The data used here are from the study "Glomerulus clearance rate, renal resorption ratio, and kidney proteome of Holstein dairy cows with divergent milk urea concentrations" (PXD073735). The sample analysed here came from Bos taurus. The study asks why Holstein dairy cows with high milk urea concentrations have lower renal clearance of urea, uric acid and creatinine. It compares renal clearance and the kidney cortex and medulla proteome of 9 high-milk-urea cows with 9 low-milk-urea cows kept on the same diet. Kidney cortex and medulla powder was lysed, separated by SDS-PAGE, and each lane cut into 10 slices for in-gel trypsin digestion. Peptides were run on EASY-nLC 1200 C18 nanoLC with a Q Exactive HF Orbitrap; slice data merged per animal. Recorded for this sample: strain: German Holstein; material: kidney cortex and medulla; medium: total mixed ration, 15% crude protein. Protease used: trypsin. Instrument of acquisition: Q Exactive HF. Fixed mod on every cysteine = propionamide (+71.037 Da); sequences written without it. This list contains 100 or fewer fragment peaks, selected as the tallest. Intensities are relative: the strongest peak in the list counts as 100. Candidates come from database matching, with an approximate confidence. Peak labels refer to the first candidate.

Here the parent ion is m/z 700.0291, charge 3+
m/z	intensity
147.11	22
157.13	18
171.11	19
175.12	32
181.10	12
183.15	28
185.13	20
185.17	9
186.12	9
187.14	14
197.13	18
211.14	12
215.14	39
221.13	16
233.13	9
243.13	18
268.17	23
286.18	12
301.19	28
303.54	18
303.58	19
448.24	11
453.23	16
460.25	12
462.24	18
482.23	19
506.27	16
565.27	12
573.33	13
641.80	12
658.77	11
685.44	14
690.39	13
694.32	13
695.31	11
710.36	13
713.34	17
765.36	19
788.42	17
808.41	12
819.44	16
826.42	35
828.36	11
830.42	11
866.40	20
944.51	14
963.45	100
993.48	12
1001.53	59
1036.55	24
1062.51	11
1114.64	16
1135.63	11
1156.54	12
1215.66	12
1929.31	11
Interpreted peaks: 175.12 = y(1); 181.10 = b(3)^2; 453.23 = b(9)-18^2; 462.24 = b(9)^2; 482.23 = y(8)^2; 565.27 = y(4); 694.32 = y(5); 695.31 = b(7)-18; 713.34 = b(7); 765.36 = y(6); 808.41 = b(8)-18; 826.42 = b(8); 866.40 = y(7); 963.45 = y(8); 1036.55 = b(10); 1062.51 = y(9); 1135.63 = b(11); 1215.66 = b(12)-17
Match: [+27.9949]-FGKHGGTIPIVPTAEFQDR (confidence 0.65); alternatively FGK[+27.9949]HGGTIPIVPTAEFQDR (confidence 0.15)
Neutral mass: 2097.065 Da